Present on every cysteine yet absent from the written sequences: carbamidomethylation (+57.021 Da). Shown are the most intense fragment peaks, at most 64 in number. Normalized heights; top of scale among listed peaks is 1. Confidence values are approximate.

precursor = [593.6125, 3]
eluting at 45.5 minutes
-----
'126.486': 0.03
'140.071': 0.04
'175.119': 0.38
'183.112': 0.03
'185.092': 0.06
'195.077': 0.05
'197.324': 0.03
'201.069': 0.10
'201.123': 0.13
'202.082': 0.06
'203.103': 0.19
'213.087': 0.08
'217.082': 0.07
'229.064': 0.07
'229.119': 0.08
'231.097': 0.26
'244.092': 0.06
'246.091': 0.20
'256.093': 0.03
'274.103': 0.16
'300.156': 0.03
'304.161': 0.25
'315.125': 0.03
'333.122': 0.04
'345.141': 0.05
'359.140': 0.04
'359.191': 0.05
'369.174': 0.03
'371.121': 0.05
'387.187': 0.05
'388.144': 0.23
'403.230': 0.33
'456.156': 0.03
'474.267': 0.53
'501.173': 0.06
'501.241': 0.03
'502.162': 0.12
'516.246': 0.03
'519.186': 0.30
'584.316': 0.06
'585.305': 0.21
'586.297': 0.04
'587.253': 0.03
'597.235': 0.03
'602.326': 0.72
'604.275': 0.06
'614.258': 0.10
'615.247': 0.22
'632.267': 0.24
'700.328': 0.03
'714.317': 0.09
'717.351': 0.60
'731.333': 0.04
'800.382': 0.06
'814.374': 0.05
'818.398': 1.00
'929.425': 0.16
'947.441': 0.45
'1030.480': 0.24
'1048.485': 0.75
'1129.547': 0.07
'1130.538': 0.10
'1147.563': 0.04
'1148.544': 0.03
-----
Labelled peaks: y1 175.119 | internal VT-H2O 183.112 | internal VT 201.123 | internal NS 202.082 | internal TE-CO 203.103 | internal TE-H2O 213.087 | internal TD 217.082 | b2-NH3 229.064 | internal DI 229.119 | internal TE 231.097 | internal DQ 244.092 | b2 246.091 | internal SAD-H2O 256.093 | internal SAD 274.103 | internal ADI 300.156 | y2 304.161 | b3 333.122 | internal TDQ 345.141 | internal SADI 387.187 | internal NSAD 388.144 | y3 403.230 | y4 474.267 | b5-H2O 501.173 | b5-NH3 502.162 | b5 519.186 | y5-H2O 584.316 | y5 602.326 | a6 604.275 | b6-H2O 614.258 | b6-NH3 615.247 | b6 632.267 | y6-NH3 700.328 | b7-NH3 714.317 | y6 717.351 | b7 731.333 | y7-H2O 800.382 | b8-H2O 814.374 | y7 818.398 | y8-H2O 929.425 | y8 947.441 | y9-H2O 1030.480 | y9 1048.485 | y10-H2O 1129.547 | y10-NH3 1130.538 | y10 1147.563
Suggested sequence: MNSADIVTETDQAVER
Chance of being right: 99%
Lower-ranked matches: none close
Elemental formula: C71H119N21O30S
Calculated monoisotopic mass: 1777.8152 Da
Mass error: +0.2 ppm
Precursor neutral mass: 1777.816 Da

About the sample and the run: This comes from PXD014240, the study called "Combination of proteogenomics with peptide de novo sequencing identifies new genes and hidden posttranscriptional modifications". The material is from Sordaria macrospora. Sample details: strain: R19027 (wild type); genotype: wild type; genome: PRJNA391581; material: mycelium; time: 7 days; medium: BMM liquid medium; method: trypsin digestion, pH 8. Protease for the digest: trypsin.